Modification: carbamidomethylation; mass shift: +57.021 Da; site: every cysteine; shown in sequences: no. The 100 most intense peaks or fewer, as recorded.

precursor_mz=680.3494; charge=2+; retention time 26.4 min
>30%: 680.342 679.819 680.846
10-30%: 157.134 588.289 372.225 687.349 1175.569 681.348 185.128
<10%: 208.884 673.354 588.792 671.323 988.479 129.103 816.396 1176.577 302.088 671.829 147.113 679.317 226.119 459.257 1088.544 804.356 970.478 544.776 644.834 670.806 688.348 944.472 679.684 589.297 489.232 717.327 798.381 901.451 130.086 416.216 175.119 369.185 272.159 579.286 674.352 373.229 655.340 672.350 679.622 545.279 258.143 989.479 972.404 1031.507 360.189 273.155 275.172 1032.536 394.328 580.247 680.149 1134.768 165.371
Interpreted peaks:
147.113 y1
275.172 y2
372.225 y3
459.257 y4
687.349 y6
816.396 y7
1031.507 y9
1088.544 y10
544.776 y10(2+)
1175.569 y11
588.289 y11(2+)
644.834 y12(2+)
185.128 b2
272.159 b3
416.216 b5
673.354 b7
901.451 b9
988.479 b10
129.103 y1-18
130.086 y1-17
258.143 y2-17
798.381 y7-18
579.286 y11-18(2+)
655.340 b7-18
970.478 b10-18
157.134 a2
226.119 int. PQ
273.155 int. GSK
360.189 int. SGSK
373.229 y3 iso1
545.279 y10(2+) iso1
588.792 y11(2+) iso1
589.297 y11(2+) iso2
674.352 b7 iso1
688.348 y6 iso1
989.479 b10 iso1
1176.577 y11 iso1
Proposed peptides:
#1 AISGSKEPMSPQK (confidence 99%)
Intensity explained: 39%
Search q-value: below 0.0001
Taxon: Liquorilactobacillus hordei
Neutral mass: 1358.684 Da
Order not fixed by the main ion series: P8-M9

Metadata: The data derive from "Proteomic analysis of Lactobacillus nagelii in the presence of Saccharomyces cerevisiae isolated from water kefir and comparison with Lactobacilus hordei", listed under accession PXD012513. Cultures TCA-precipitated, acetone washed, urea lysis with glass-bead disruption, DTT reduction, chloroacetamide alkylation, trypsin digestion, C18 desalting; nanoLC C18 120 min gradient on Q Exactive HF, data-dependent HCD, label-free. Experimental condition: organism: Liquorilactobacillus hordei; strain: TMW 1.1822; material: whole culture cells; treatment: none (single culture); time: 10 hour; medium: water kefir medium. enzyme=trypsin. These are HCD spectra acquired on Q Exactive HF.